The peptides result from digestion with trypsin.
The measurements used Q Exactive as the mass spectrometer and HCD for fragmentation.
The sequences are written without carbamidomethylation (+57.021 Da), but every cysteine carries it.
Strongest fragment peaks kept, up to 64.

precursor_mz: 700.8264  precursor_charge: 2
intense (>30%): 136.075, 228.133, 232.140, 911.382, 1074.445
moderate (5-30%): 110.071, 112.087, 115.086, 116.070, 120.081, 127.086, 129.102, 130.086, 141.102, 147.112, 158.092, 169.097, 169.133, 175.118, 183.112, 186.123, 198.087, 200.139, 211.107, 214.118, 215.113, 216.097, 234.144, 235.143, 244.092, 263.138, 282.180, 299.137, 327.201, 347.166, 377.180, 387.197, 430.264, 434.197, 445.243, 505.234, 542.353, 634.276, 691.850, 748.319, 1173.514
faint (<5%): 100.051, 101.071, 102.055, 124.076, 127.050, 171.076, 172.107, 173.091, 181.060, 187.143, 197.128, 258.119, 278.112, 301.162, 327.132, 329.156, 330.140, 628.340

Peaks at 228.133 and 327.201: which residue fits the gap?
Taking the difference yields 99.068, in agreement with valine (V), residue mass 99.068.

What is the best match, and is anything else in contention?
* INVYYNEASN[+0.9840]GR, 0.99

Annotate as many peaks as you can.
y1+ (175.118); y2+ (232.140); y3+ (347.166); y4+ (434.197); y5+ (505.234); y6+ (634.276); y7+ (748.319); y8+ (911.382); y9+ (1074.445); y10+ (1173.514); b2+ (228.133); b3+ (327.201); y1-NH3+ (158.092); y2-NH3+ (215.113); y3-H2O+ (329.156); y3-NH3+ (330.140); b2-NH3+ (211.107); a2+ (200.139); int. NV-CO (186.123); int. NV (214.118); int. NE-CO (216.097); int. VY-CO (235.143); int. NE (244.092); int. VY (263.138); int. YN (278.112); int. YY-CO (299.137); int. YY (327.132); int. NVY (377.180); E immonium (102.055); R-NH3 immonium (112.087); Y immonium (136.075)

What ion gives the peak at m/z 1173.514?
m/z: 1173.514 | Ion: y10+ | Description: the last 10 residues (VYYNEASNGR), charge 1+

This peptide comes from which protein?
Tubulin beta chain (Bma-tbb-6, A0A0J9XTX5), residues 47 to 58.